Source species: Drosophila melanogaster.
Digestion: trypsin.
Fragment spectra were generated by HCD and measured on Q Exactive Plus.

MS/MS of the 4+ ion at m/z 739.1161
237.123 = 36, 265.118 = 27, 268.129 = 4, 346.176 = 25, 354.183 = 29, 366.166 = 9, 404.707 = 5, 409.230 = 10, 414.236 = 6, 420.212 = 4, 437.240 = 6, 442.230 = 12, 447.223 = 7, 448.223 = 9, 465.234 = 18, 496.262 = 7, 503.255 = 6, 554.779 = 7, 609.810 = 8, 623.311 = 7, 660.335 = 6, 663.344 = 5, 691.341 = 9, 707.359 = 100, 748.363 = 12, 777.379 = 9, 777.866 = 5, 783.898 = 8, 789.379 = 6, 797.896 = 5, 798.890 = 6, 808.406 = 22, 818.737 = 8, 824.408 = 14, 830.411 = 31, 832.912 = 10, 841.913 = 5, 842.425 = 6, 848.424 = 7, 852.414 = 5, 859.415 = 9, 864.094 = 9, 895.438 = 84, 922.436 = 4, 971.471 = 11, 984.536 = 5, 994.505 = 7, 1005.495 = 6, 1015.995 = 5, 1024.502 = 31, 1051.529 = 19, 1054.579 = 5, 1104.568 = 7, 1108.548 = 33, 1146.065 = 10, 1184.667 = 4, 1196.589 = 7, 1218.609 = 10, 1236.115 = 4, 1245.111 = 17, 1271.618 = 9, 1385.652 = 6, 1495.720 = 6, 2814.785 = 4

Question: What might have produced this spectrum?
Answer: VTYTPTSGVPHTVEVNYGGVSTPNSPHR
Conf.: 99%
Not ruled out: none found

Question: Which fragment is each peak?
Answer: y3 at 409.23; y4 at 496.26; y6 at 707.36; y6^2 at 354.18; y7 at 808.41; y7^2 at 404.71; y8 at 895.44; y8^2 at 448.22; y9 at 994.51; y10 at 1051.53; y11 at 1108.55; y11^2 at 554.78; y12 at 1271.62; y13 at 1385.65; y19^2 at 1024.50; y22^2 at 1146.07; y23^2 at 1196.59; y24^2 at 1245.11; y24^3 at 830.41; y25^3 at 864.09; b4 at 465.23; y19-NH3^2 at 1016.00; y24-H2O^2 at 1236.12; b3-H2O at 346.18; b4-H2O at 447.22; b8-H2O at 789.38; b16-H2O^2 at 832.91; b19-H2O^2 at 971.47; a4 at 437.24; internal TY-CO at 237.12; internal TY at 265.12; internal TYT at 366.17; internal VEVN at 442.23; internal PHTVEV at 663.34